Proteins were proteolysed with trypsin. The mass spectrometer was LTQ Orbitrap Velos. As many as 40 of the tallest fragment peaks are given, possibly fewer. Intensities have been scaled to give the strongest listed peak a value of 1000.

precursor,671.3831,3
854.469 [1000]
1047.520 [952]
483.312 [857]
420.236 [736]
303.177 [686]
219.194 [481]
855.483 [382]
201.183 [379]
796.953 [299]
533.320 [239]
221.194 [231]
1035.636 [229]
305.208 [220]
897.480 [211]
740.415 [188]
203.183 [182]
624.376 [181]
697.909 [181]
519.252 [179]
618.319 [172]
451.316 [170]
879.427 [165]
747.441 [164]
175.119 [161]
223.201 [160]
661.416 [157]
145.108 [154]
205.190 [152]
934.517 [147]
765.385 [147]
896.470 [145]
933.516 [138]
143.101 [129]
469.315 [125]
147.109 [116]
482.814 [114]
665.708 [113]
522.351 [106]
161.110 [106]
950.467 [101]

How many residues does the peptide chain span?
It has 13 residues.

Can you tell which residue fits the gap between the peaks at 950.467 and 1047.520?
Gap 97.053: proline (P), residue mass 97.053.

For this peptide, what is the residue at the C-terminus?
R, arginine.

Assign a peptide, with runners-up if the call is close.
[iTRAQ8plex]-DIK[iTRAQ8plex]PANFVTDAGR (0.99)

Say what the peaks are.
175.119  y1
303.177  y3
420.236  b1
483.312  b3^2
519.252  y5
533.320  b2
618.319  y6
624.376  b6^2
665.708  precursor-NH3^3
697.909  b7^2
740.415  y11^2
747.441  b8^2
765.385  y7
796.953  y12^2
855.483  b10^2
879.427  y8
950.467  y9
1047.520  y10

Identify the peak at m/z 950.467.
That's y9 at m/z 950.467, in other words the last 9 residues (ANFVTDAGR), charge 1+.

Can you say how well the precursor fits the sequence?
Calc. m/z 671.3843, error -1.9 ppm.

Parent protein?
Casein kinase I (PTTT1_LOCUS18465, A0A8J9X3Z2), residues 94 to 106.

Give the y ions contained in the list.
y1, y3, y5, y6, y7, y8, y9, y10, y11 and y12.